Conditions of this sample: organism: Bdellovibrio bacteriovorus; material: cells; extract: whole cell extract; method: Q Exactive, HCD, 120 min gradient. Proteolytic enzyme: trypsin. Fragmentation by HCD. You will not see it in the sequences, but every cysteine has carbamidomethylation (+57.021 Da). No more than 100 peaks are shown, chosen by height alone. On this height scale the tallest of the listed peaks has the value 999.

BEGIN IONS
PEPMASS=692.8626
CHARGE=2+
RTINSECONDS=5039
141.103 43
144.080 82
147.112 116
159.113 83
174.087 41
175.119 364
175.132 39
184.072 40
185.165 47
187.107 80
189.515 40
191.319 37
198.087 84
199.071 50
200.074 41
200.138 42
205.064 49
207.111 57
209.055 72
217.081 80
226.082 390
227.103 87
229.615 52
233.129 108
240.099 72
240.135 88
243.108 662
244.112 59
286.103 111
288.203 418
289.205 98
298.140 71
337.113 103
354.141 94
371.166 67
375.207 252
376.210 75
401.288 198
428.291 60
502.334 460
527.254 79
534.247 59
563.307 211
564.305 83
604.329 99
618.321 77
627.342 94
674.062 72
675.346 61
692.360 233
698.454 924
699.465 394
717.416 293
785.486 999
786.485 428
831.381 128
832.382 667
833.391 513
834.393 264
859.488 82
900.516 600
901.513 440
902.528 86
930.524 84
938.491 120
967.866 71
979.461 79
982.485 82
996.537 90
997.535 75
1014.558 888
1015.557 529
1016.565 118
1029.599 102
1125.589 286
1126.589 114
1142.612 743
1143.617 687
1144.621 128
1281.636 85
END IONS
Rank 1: NQQNDSPVTLLR
Match probability: 0.99
Formula: C57H97N19O21
Calculated monoisotopic mass: 1383.7106 Da
Cleavages seen: 9 of 11
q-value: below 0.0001
Protein's organism: Bdellovibrio bacteriovorus
Stretches of unproven order: N1-Q2, P7-V8
Fragment matches:
175.12 y1+
226.08 b2-NH3+
243.11 b2+
244.11 b2+ isotope
288.20 y2+
289.21 y2+ isotope
354.14 b3-NH3+
371.17 b3+
401.29 y3+
502.33 y4+
698.45 y6+
785.49 y7+
786.49 y7+ isotope
900.52 y8+
901.51 y8+ isotope
996.54 y9-H2O+
997.54 y9-H2O+ isotope
1014.56 y9+
1015.56 y9+ isotope
1016.57 y9+ 2nd isotope
1125.59 y10-NH3+
1126.59 y10-NH3+ isotope
1142.61 y10+
1143.62 y10+ isotope
1144.62 y10+ 2nd isotope